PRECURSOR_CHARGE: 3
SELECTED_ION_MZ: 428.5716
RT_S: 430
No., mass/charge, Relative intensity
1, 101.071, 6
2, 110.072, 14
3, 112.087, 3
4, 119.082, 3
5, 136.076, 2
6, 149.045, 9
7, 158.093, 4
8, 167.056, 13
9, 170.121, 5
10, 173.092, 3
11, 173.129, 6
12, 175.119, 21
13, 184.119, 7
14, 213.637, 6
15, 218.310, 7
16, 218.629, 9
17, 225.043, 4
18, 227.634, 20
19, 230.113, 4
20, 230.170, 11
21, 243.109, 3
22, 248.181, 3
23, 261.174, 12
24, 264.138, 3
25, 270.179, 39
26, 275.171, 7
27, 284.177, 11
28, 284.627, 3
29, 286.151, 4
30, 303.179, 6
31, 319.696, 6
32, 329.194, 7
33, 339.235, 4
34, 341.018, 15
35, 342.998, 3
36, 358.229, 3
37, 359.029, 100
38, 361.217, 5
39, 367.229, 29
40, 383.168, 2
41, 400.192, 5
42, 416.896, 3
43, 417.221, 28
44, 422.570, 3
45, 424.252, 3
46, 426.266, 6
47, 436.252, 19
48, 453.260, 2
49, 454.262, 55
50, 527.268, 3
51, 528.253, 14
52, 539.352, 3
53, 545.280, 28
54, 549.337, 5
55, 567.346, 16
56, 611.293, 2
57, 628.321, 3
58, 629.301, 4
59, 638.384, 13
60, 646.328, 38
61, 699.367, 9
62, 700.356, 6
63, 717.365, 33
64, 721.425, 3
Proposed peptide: [+229.1629]-HSLATQNQR, probability 0.99
Modifications: a TMT 6/10/11-plex tag on the N-terminus | Chemical formula: C50[13C]4H91N18[15N]O17 | Calculated monoisotopic mass: 1282.6945 Da | Explained intensity: 63% | Bonds covered: 8 of 8 | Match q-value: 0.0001 | From protein: Integrator complex subunit 14 (Ints14, Q66H58) | Measured neutral mass: 1282.693 Da
Marked peaks: {"101.071": "Imm-Q", "110.072": "Imm-H", "112.087": "Imm-R-NH3", "158.093": "y1-NH3", "173.092": "int. AT", "175.119": "y1", "184.119": "b1²⁺", "218.629": "b2-H2O²⁺", "227.634": "b2²⁺", "230.113": "int. TQ", "230.170": "tag ion", "243.109": "int. QN", "275.171": "b3-H2O²⁺", "284.177": "b3²⁺", "286.151": "y2-NH3", "303.179": "y2", "319.696": "b4²⁺", "339.235": "a1", "361.217": "b5-H2O²⁺", "367.229": "b1", "400.192": "y3-NH3", "417.221": "y3", "422.570": "precursor-H2O³⁺", "426.266": "a2", "436.252": "b2-H2O", "454.262": "b2", "527.268": "y4-H2O", "528.253": "y4-NH3", "539.352": "a3", "545.280": "y4", "549.337": "b3-H2O", "567.346": "b3", "628.321": "y5-H2O", "629.301": "y5-NH3", "638.384": "b4", "646.328": "y5", "717.365": "y6", "721.425": "b5-H2O"}

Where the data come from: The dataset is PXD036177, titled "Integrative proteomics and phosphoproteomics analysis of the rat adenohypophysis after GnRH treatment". Derived from Rattus norvegicus. Sample details: material: adenohypophysis; multiplexed conditions: negative control and GnRH (gonadorelin) treated. The peptides come from proteins digested with trypsin. Fragmentation by HCD; spectra measured on Q Exactive HF.